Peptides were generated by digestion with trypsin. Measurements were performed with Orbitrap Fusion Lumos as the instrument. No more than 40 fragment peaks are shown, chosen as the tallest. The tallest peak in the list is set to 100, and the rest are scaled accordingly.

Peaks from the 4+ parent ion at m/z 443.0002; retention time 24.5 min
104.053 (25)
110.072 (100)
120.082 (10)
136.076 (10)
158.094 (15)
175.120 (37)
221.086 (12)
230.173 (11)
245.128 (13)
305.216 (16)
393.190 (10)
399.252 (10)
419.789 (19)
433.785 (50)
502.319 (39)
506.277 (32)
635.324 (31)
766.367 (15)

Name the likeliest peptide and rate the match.
(tmtpro)-K(tmtpro)EHMELMSR
Estimated confidence: almost certain, 99%

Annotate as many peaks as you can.
175.120	y1
393.190	y3
506.277	y4
635.324	y5
766.367	y6
433.785	b2^2
502.319	b3^2
158.094	y1-NH3
245.128	y2-NH3
104.053	immonium M
110.072	immonium H
305.216	whole tag

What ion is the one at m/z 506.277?
The ion at m/z 506.277 is y4, corresponding to the last 4 residues (LMSR), charge 1+.

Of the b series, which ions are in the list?
b2 and b3.

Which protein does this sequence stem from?
Disheveled-associated activator of morphogenesis 2 (Daam2, Q80U19), residues 453 to 461.